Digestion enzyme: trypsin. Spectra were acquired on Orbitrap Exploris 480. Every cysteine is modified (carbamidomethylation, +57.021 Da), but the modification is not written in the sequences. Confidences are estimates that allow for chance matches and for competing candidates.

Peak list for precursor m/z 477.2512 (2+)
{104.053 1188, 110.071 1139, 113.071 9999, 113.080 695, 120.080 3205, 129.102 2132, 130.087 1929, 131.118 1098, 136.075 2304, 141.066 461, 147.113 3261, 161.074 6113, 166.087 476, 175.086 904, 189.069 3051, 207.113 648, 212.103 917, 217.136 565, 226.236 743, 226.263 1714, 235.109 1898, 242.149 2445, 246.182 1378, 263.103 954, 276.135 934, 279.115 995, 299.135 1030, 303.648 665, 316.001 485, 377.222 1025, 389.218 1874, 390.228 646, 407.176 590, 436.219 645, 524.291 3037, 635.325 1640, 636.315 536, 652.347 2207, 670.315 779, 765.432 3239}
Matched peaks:
104.053,Imm-M
120.080,Imm-F
129.102,y(1)-H2O
130.087,y(1)-NH3
147.113,y(1)
161.074,a(2)
189.069,b(2)
242.149,LQ internal
246.182,y(2)
276.135,QF internal
279.115,FM internal
377.222,y(3)
389.218,LQF internal
407.176,QFM internal
524.291,y(4)
635.325,y(5)-NH3
652.347,y(5)
765.432,y(6)
Peptide call: GMLQFMVK
Assignment confidence: very strong, 99%
Competing matches: none in contention
PTMs: none
Chemical formula: C43H72N10O10S2
Monoisotopic mass: 952.4874 Da
Matched intensity: 58%
Measured neutral mass: 952.488 Da